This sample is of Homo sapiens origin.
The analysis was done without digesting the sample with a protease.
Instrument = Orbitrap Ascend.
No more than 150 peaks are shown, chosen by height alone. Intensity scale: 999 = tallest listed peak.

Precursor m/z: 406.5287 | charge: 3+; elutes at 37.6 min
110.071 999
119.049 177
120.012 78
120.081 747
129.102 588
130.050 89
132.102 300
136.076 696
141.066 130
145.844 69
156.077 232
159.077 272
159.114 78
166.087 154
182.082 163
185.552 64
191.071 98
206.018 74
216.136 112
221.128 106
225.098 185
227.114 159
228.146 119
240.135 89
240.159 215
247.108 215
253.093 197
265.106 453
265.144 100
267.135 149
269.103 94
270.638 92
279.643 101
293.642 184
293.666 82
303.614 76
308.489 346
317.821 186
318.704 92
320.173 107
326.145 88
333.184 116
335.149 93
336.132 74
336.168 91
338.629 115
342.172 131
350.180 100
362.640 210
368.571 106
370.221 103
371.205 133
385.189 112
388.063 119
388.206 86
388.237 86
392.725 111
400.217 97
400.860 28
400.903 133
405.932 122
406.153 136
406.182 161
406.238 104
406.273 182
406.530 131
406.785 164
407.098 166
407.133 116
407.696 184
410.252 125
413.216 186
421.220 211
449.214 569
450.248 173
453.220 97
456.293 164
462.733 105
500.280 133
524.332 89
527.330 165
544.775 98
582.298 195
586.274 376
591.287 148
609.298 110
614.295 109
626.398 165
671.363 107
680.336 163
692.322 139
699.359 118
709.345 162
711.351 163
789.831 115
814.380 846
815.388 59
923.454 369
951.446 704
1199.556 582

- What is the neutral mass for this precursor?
  Taking the proton mass 1.00728 off the m/z and then multiplying by 3 gives 1216.564 Da.

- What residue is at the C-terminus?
  Phenylalanine (F).

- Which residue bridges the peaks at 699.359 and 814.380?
  Delta = 115.021; match: aspartate (D) (residue mass 115.027).

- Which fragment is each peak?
  110.071 imm(H), 120.081 imm(F), 136.076 imm(Y), 166.087 y1, 267.135 y2, 293.642 b4^2, 320.173 b2, 350.180 b5^2, 385.189 y6^2, 406.530 precursor^3, 421.220 a3, 449.214 b3, 586.274 b4, 614.295 y5-18, 671.363 a5, 699.359 b5, 814.380 b6, 815.388 b6 M+1, 923.454 a7, 951.446 b7

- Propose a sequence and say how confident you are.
  #1 RYEHIDHTF, probability 99%

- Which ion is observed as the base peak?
  Ion: imm(H). m/z: 110.071. Corresponds to the immonium ion of histidine.

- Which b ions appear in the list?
  b2, b3, b4, b5, b6 and b7.

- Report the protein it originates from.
  Cytokine receptor common subunit beta (CSF2RB, P32927), residues 364 to 372.

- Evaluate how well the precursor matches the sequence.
  The error is +1.4 ppm, given a calculated m/z of 406.5281.